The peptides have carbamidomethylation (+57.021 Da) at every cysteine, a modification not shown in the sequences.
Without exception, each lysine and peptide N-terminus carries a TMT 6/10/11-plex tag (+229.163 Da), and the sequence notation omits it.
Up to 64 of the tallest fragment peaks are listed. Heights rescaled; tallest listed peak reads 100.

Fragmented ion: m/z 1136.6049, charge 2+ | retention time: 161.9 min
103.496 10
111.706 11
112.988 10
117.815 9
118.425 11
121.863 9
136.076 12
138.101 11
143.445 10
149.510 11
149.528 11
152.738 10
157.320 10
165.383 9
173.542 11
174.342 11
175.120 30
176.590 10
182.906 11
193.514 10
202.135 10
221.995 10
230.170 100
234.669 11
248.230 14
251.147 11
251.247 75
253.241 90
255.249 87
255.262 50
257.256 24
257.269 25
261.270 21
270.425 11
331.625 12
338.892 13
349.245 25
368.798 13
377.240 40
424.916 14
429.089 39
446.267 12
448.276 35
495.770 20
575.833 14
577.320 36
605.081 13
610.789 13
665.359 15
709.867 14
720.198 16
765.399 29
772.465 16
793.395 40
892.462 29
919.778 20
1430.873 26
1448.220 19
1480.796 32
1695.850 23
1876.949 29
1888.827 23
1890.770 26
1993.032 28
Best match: FAESEVGSYSTIALTALQR, 85% / something unlisted, 15%
Monoisotopic mass: 2271.1950 Da
Precursor mass error: +0.1 ppm
Explained intensity: 27%
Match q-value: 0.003
Source protein: Microsomal triglyceride transfer protein (A0A3Q2CVG4)
Position in protein: 495-513
Protein's organism: Cyprinodon variegatus
Peak identities:
m/z 230.170: intact tag
m/z 377.240: b1
m/z 793.395: b5
m/z 577.320: b3
m/z 448.276: b2
m/z 175.120: y1
m/z 892.462: b6
m/z 765.399: a5
m/z 349.245: a1
m/z 772.465: y7
m/z 136.076: immonium Y

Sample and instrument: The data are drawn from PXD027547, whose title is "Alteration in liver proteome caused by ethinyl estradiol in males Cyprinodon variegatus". The origin of the sample is Cyprinodon variegatus. Sample details: run type: fraction series; material: liver; sex: male; TMT mix: 5 ethinyl estradiol 100 ng/L pools and 5 solvent control (DMSO) pools; time: 7 days exposure. The proteins had been digested by trypsin. The experiment used LTQ Orbitrap Elite as its mass spectrometer.